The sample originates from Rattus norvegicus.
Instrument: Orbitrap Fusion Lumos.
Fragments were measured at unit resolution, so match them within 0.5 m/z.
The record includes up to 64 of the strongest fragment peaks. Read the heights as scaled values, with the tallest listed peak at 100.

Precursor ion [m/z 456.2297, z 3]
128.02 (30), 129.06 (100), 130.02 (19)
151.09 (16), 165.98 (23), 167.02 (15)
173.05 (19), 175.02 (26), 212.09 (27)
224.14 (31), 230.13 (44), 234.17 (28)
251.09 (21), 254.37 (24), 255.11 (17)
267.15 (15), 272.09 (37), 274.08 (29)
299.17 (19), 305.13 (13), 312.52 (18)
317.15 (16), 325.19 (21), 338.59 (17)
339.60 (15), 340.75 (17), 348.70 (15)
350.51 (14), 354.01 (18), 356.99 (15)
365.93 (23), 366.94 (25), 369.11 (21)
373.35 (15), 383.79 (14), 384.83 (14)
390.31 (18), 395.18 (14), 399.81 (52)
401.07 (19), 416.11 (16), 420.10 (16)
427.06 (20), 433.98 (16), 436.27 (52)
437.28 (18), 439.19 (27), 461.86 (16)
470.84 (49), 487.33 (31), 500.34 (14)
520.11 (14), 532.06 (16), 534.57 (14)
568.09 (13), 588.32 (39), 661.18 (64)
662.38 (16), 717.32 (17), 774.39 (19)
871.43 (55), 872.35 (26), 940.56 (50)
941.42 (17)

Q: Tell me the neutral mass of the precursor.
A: 1365.667 Da, which is the difference m/z − 1.00728 multiplied by 3.

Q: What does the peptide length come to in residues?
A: Residue count: 12.

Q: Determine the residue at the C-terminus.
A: Arginine (R).

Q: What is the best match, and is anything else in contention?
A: VTKS[+79.9663]PGETSKPR (95%)

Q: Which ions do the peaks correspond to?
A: 871.43 y8; 436.27 y8 2+; 470.84 y9-H3PO4 2+; 588.32 y5; 272.09 y2; 487.33 y4; 175.02 y1; 872.35 y8 M+1; 173.05 a2; 774.39 y7; 390.31 b7 2+; 255.11 y2-NH3; 717.32 y6

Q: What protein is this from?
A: NSFL1 cofactor p47 (Nsfl1c, O35987), residues 137 to 148.

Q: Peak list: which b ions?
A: b7.